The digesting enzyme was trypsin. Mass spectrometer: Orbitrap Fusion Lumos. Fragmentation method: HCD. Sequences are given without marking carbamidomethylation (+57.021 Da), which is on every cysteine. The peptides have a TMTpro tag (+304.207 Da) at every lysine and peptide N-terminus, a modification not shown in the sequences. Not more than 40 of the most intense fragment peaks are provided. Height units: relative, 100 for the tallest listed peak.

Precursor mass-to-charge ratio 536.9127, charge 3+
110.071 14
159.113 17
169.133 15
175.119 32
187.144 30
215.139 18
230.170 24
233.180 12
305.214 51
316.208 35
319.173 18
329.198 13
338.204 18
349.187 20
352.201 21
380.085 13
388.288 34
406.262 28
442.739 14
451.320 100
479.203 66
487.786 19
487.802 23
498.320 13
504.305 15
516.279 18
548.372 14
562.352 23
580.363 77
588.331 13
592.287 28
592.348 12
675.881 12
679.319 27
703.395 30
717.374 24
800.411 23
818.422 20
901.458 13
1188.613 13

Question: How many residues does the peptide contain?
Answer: It has 11 residues.

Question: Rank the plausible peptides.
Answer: TLS[+79.9663]DESLCSGR (confidence 98%)

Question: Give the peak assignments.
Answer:
479.203,y4
305.214,tag ion
175.119,y1
703.395,b4-H3PO4
406.262,b1
592.287,y5
679.319,y6
319.173,y3

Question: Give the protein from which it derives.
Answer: Signal-induced proliferation-associated 1-like protein 3 (SIPA1L3, O60292), residues 1542 to 1552.

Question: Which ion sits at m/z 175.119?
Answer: m/z 175.119 is y1: the last residue (R), charge 1+.

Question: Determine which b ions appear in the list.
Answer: b1.